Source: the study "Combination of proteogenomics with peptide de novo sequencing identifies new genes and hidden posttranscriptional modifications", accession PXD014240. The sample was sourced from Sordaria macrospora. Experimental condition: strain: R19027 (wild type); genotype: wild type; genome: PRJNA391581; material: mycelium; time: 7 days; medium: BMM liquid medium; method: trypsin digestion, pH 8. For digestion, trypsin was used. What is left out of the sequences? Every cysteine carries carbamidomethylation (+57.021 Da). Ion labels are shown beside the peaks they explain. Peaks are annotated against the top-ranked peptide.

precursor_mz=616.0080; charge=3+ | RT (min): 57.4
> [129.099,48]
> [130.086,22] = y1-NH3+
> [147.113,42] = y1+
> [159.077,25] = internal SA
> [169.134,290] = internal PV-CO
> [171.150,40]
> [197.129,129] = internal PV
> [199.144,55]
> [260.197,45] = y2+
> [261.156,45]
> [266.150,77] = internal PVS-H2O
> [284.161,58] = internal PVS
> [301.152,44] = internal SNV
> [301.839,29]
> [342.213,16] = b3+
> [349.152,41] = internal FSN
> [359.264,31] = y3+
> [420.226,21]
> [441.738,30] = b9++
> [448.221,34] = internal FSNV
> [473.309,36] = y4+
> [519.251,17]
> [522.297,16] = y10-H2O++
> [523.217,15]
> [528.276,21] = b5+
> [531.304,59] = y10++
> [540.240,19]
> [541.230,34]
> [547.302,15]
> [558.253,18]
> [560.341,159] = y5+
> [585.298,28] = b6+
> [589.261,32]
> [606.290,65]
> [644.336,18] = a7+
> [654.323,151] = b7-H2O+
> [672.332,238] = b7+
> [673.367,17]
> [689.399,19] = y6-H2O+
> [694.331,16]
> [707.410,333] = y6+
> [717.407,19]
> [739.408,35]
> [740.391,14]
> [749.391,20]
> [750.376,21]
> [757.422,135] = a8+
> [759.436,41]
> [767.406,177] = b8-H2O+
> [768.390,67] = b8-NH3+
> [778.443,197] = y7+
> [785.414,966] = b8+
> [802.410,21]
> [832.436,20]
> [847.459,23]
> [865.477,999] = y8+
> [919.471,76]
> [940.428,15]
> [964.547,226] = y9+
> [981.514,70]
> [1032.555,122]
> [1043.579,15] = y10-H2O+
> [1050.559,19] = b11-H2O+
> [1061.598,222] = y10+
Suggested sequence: KVNGEGSLPVSAFSNVLK
Conf.: confident, 99%
PTMs: none
Calculated mass: 1844.9996 Da
Precursor mass error: +1.4 ppm
Intensity explained: 84%
Protein: Coatomer subunit gamma (SMACR_05435, A0A8S8ZPL8)
Species: Sordaria macrospora
Apparently also in the isolation window: VVLSDAVCLVR, 2+, precursor 615.85. Ions: b2+ 199.144, y4+ 547.302, y6+ 717.407, y7+ 832.436, y8+ 919.471, y9+ 1032.555